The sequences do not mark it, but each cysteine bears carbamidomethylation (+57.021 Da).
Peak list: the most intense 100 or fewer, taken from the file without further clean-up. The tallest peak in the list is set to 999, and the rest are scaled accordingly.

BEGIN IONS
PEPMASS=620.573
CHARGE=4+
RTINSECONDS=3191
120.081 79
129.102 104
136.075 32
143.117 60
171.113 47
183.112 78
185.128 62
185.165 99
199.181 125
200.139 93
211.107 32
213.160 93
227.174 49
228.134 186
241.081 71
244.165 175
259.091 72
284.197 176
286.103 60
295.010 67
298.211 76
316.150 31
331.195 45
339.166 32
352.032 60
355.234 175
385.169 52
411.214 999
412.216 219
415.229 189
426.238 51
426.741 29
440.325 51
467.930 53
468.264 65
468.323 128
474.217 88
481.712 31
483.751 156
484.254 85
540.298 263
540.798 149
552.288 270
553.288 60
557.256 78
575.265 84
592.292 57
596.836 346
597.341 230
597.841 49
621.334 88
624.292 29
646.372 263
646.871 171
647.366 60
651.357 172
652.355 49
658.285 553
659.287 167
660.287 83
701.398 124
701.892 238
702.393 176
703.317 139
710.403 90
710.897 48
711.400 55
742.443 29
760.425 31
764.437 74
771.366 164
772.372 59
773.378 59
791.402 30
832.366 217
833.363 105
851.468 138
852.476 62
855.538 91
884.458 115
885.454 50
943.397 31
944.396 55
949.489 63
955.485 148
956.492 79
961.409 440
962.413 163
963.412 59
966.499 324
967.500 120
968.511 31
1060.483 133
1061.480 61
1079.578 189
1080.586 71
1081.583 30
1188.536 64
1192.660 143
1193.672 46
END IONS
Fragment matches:
ion	m/z
y1-H2O	129.102
internal-VL-CO	185.165
internal-LL-CO	199.181
internal-VQ-CO	200.139
internal-VL	213.160
internal-LL	227.174
internal-VQ	228.134
internal-EE-H2O	241.081
y2	244.165
internal-EE	259.091
internal-LDS	316.150
y4	415.229
y8 2+	426.238
y8 2+ M+1	426.741
b4	474.217
y9 2+	483.751
y9 2+ M+1	484.254
y10 2+	540.298
y10 2+ M+1	540.798
y5	552.288
y5 M+1	553.288
b5-H2O	557.256
b5	575.265
y11 2+	596.836
y11 2+ M+1	597.341
y11 2+ M+2	597.841
y12 2+	646.372
y12 2+ M+1	646.871
y6	651.357
y6 M+1	652.355
y13-H2O 2+	701.398
y13-NH3 2+	701.892
y13-NH3 2+ M+1	702.393
b6	703.317
y13 2+	710.403
y7	764.437
b7	832.366
b7 M+1	833.363
y8	851.468
y8 M+1	852.476
b8-H2O	943.397
b17-H2O 2+	955.485
b8	961.409
b8 M+1	962.413
b8 M+2	963.412
y9	966.499
y9 M+1	967.500
y9 M+2	968.511
b9	1060.483
b9 M+1	1061.480
y10	1079.578
y10 M+1	1080.586
y10 M+2	1081.583
b10	1188.536
y11	1192.660
y11 M+1	1193.672
Interpretation: KSEETQEEVQVLLDSLVHGNPK
Estimated probability: 99%
Explained intensity: 61%
Bond coverage: 16 of 21
Protein: Armadillo-like helical domain containing protein 1 (ARMH1, Q6PIY5)
Species: Homo sapiens
Measured neutral mass: 2478.263 Da
Residues whose order the peaks leave open: K1-E4, G19-N20, P21-K22

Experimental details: Taxonomy: Homo sapiens. Tandem mass spectra were obtained by HCD.